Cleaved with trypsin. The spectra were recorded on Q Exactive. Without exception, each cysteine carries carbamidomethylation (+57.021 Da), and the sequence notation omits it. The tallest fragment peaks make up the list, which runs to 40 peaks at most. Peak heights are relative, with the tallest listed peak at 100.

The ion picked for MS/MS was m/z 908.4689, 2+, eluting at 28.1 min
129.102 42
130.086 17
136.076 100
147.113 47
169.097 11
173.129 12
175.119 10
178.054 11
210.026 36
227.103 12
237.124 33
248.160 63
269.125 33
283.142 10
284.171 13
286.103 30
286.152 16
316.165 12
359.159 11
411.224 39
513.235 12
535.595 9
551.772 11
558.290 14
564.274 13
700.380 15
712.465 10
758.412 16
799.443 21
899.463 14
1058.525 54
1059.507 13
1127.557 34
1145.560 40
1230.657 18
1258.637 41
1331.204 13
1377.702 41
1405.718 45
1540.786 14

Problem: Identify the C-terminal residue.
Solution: K = lysine.

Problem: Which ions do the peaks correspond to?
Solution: 147.11 = y1 +K, 248.16 = y2 +T, 411.22 = y3 +Y, 558.29 = y4 +F, 758.41 = y6 +SL, 286.15 = b2 +ER, 700.38 = b6, 799.44 = b7 +V, 1058.53 = b10 +SGD, 1145.56 = b11 +S, 1258.64 = b12 +L, 1405.72 = b13 +F, 129.10 = y1-18, 130.09 = y1-17, 269.13 = b2-17, 1127.56 = b11-18, 564.27 = b11-18^2+, 899.46 = prec-18^2+, 169.10 = internal PA, 316.17 = internal PAF, 359.16 = internal VSGD, 136.08 = Y immonium

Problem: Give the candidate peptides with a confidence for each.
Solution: ERPAFVVSGDSLFYTK
Estimated confidence: 0.98
Not ruled out: none

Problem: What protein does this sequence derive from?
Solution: Coatomer subunit alpha (LOC100805072, I1NHR3), residues 321 to 336; the same sequence is also encoded elsewhere (other genes: 1).

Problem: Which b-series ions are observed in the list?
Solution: b2, b6, b7, b10, b11, b12 and b13.

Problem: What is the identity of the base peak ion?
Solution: That peak, m/z 136.076, is Y immonium: the immonium ion of tyrosine.